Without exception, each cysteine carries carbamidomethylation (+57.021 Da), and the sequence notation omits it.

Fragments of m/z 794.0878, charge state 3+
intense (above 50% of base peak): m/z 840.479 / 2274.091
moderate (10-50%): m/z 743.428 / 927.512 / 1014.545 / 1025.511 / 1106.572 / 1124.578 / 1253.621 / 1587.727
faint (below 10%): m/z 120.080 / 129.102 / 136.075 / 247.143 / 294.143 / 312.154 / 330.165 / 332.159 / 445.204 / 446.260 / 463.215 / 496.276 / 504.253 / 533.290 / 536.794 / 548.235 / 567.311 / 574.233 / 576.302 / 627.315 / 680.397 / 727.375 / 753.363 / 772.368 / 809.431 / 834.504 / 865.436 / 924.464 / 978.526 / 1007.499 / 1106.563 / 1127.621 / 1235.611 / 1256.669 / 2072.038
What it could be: {"TPSPLALEDTVELSSPPLSPTTK": "95%", "PTSPLALEDTVELSSPPLSPTTK": "5%"}
These differ by one swap of neighbours.
Mods: none
Chemical formula: C105H174N24O38
Monoisotopic mass: 2379.2421 Da
Precursor error: -0.2 ppm
Cleavages seen: 14 of 22
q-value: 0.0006
From protein: Lymphocyte-specific protein 1 (Lsp1, P19973)
Organism: Mus musculus
Labelled peaks for the leading candidate: 129.102 y(1)-H2O; 312.154 int TVE-H2O; 330.165 int TVE; 446.260 y(4); 496.276 b(5); 533.290 y(5); 567.311 b(6); 680.397 b(7); 743.428 y(7); 809.431 b(8); 840.479 y(8); 924.464 b(9); 927.512 y(9); 1007.499 b(10)-H2O; 1014.545 y(10); 1025.511 b(10); 1106.572 b(11)-H2O; 1124.578 b(11); 1127.621 y(11); 1235.611 b(12)-H2O; 1253.621 b(12); 1256.669 y(12)

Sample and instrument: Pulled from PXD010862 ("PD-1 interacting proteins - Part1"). This sample is of Mus musculus origin. The study identifies proteins interacting with the coinhibitory receptor PD-1 in primary mouse CD4+ effector T cells by affinity purification of endogenously Twin-Strep-tagged PD-1 followed by mass spectrometry. Cells from PD-1-OST knock-in mice and from wild-type control mice were left unstimulated or treated with pervanadate for 2, 5 or 15 min, in three independent biological replicates. Sample details: material: CD4+ effector T cells; extract: Strep-Tactin affinity purification of PD-1 complexes. Proteins were proteolysed with trypsin. Analysis was carried out on Orbitrap Fusion Lumos. Charge deconvolution was applied to those fragments whose charge was readable.